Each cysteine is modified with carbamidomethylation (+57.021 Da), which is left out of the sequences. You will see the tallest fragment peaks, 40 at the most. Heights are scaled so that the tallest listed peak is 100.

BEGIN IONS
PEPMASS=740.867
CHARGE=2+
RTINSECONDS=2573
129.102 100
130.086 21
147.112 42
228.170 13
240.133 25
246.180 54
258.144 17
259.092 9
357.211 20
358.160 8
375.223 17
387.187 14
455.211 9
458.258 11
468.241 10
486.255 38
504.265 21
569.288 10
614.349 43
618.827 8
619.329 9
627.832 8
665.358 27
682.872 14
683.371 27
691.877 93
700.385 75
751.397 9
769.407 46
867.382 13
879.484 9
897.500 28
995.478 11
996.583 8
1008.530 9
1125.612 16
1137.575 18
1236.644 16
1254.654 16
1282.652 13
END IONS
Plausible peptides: {"KEEVKS(+79.97)PVEEVK": 0.99}
Modifications: phosphorylation on S6; Elemental formula: C61H106N15O25P; Calculated monoisotopic mass: 1479.7222 Da; Intensity explained: 93%; Taxon: Rattus norvegicus; Observed mass: 1479.719 Da; Order not shown by the fragments: K1-E2, P7-V8
What each peak is:
129.10 → y1-H2O
130.09 → y1-NH3
147.11 → y1
228.17 → y2-H2O
240.13 → b2-H2O
246.18 → y2
258.14 → b2
259.09 → int EE
357.21 → y3-H2O
358.16 → int EEV
375.22 → y3
387.19 → b3
455.21 → int PVEE
458.26 → a4
468.24 → b4-H2O
486.26 → b4
504.27 → y4
569.29 → b10-H3PO4++
614.35 → b5
618.83 → b11-H3PO4++
619.33 → b11-H3PO4++ M+1
627.83 → y11-H3PO4++
683.37 → b6-H3PO4
691.88 → precursor-H3PO4++
700.39 → y6
769.41 → y7-H3PO4
867.38 → y7
879.48 → b8-H3PO4
897.50 → y8-H3PO4
995.48 → y8
1008.53 → b9-H3PO4
1125.61 → y10-H3PO4
1137.58 → b10-H3PO4
1236.64 → b11-H3PO4
1254.65 → y11-H3PO4

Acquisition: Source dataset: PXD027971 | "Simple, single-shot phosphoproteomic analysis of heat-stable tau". Species listed for the study: Macaca mulatta and Rattus norvegicus. Enzymatic digestion was performed using trypsin. Data were collected on Q Exactive.